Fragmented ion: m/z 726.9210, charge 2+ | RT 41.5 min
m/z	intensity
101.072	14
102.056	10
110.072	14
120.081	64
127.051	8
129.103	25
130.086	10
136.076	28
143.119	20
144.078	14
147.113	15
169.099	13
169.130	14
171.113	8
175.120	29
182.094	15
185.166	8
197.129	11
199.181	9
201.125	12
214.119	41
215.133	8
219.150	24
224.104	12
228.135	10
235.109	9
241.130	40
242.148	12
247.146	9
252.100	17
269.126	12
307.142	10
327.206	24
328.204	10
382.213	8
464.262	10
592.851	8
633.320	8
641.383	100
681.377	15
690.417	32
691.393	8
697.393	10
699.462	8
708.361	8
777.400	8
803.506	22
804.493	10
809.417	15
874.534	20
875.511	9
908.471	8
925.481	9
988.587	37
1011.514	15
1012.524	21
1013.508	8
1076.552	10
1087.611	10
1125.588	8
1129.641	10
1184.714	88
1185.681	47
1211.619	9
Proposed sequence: [+57.0215]-NPPVNAISTTLLR, 80%
Observed mass: 1451.827 Da
Peak labels: a1 144.078, y1 175.120, a2 241.130, b2-NH3 252.100, b2 269.126, int PVNA 382.213, y11++ 592.851, y12++ 641.383, y6 690.417, y7 803.506, y8 874.534, y9 988.587, y11 1184.714

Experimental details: The material is from Homo sapiens. Sample details: material: kidney biopsy, formalin-fixed paraffin-embedded; clinical group: focal segmental glomerulosclerosis (children). The proteins underwent trypsin digestion. For these measurements the instrument was Q Exactive HF and fragmentation was done by HCD.